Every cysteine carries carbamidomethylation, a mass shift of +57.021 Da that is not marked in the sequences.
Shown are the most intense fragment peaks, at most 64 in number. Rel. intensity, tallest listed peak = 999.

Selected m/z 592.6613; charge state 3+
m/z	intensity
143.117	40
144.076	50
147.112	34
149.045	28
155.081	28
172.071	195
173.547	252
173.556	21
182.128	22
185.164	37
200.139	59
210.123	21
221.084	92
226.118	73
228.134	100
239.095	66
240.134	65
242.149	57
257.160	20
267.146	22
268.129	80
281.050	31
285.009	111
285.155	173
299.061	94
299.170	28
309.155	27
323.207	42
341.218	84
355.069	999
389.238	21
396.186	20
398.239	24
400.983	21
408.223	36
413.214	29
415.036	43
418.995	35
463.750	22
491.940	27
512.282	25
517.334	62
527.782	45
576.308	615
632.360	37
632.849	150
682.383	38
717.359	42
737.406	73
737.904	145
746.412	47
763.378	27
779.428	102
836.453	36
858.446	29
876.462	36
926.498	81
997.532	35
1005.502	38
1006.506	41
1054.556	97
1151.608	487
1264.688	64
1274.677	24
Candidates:
1. NGLQVLPGAFFDKLEK - very high, 99%
Molecular formula: C83H130N20O23 | Calculated mass: 1774.9618 Da | Intensity explained: 55% | Bonds covered: 11 of 15 | Observed mass: 1774.962 Da
Peaks accounted for: y1 +K = 147.112; y3 +LE = 389.238; y4 +K = 517.334; y5 +D = 632.360; y7 +FF = 926.498; y7(2+) = 463.750; y9 +GA = 1054.556; y9(2+) = 527.782; y10 +P = 1151.608; y10(2+) = 576.308; y11 +L = 1264.688; y11(2+) = 632.849; y12(2+) +V = 682.383; y13(2+) +Q = 746.412; b2 +NG = 172.071; b3 +L = 285.155; b4 +Q = 413.214; b5 +V = 512.282; y13-H2O(2+) = 737.406; y13-NH3(2+) = 737.904; b3-H2O = 267.146; b3-NH3 = 268.129; b4-NH3 = 396.186; a2 = 144.076; a3 = 257.160; PG internal = 155.081; QV-CO internal = 200.139; PGA internal = 226.118; QV internal = 228.134; LQ internal = 242.149; GLQ internal = 299.170; LQV internal = 341.218; GLQV internal = 398.239

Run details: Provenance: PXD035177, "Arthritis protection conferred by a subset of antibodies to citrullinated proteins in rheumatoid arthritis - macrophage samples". Source organism: Mus musculus. Sample details: material: macrophage protein extract; treatment: LPS stimulation overnight; dose: 500 ng/ml LPS; extract: immunoprecipitation with biotinylated monoclonal antibody. Enzyme used for proteolysis: trypsin. Acquisition: HCD on Orbitrap Fusion Lumos.